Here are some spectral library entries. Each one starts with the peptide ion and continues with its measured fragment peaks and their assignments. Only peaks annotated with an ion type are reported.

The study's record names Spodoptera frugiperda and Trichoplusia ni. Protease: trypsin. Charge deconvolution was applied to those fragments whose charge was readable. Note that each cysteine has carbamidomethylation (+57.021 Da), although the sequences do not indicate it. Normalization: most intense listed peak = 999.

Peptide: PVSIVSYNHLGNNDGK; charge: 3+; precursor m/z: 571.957
110.0716=235 (H immonium)
129.1024=168 (y1-18)
130.0864=63 (y1-17)
136.0757=105 (Y immonium)
147.1128=86 (y1)
169.1335=999 (a2)
173.1285=438 (internal SI-28)
186.1237=50 (y2-18)
187.1077=121 (y2-17)
197.1284=253 (b2)
201.1233=280 (internal SI)
204.1343=271 (y2)
251.1502=33 (internal HL)
252.1094=37 (internal NH)
266.1504=94 (b3-18)
282.1812=84 (internal VSI-18)
284.1602=145 (b3)
300.1907=79 (internal VSI)
319.1622=62 (y3)
379.2343=39 (b4-18)
415.1724=36 (internal YNH)
433.2040=40 (y4)
502.2038=40 (internal SYNH)
547.2469=25 (y5)
587.2419=24 (y6-17)
604.2684=248 (y6)
700.3249=31 (y7-17)
717.3516=154 (y7)
837.3859=31 (y8-17)
854.4107=147 (y8)
968.4528=68 (y9)
1131.5168=55 (y10)
1201.5267=115 (y11-17)
1218.5488=202 (y11)
1299.5953=30 (y12-18)
1300.5901=41 (y12-17)
1317.6168=133 (y12)
1517.7354=27 (y14)
Confidence: confident, 99%

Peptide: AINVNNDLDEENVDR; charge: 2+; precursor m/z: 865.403
157.1337=754 (a2)
158.0925=40 (y1-17)
175.1192=623 (y1)
185.1287=538 (b2)
186.1235=580 (internal NV-28)
214.1188=265 (internal NV)
228.1344=123 (internal IN)
229.0931=56 (internal NN)
273.1190=34 (y2-17)
290.1461=184 (y2)
299.1718=999 (b3)
327.2029=27 (internal INV)
328.1609=60 (internal NVN)
344.1189=67 (internal NND)
370.2454=117 (a4)
389.2147=87 (y3)
398.2403=107 (b4)
486.2320=44 (y4-17)
503.2585=237 (y4)
614.2900=39 (y5-18)
632.3007=224 (y5)
724.3215=32 (b7-17)
743.3293=129 (y6-18)
761.3426=524 (y6)
859.3489=33 (y7-17)
876.3694=462 (y7)
989.4546=499 (y8)
1086.4661=37 (y9-18)
1104.4819=332 (y9)
1201.5007=131 (y10-17)
1218.5237=373 (y10)
1315.5421=307 (y11-17)
1332.5677=820 (y11)
1413.6208=28 (y12-18)
1431.6364=214 (y12)
1528.6560=29 (y13-17)
1545.6718=122 (y13)
Confidence: confident, 99%

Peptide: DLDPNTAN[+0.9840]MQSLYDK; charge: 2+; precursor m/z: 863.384
129.1024=614 (y1-18)
130.0865=253 (y1-17)
136.0758=425 (Y immonium)
147.1128=512 (y1)
201.1234=999 (a2)
229.1176=398 (b2)
262.1389=403 (y2)
287.1349=96 (internal NTA)
295.1399=150 (internal PNT-18)
313.1507=253 (internal PNT)
344.1496=171 (b3)
425.2039=423 (y3)
491.2273=118 (y8-18^2)
538.2896=149 (y4)
625.3195=294 (y5)
884.4169=424 (y7)
999.4440=619 (y8)
1070.4816=315 (y9)
1171.5315=263 (y10)
1285.5663=158 (y11)
1365.6147=138 (y12-17)
1382.6226=249 (y12)
Confidence: confident, 99%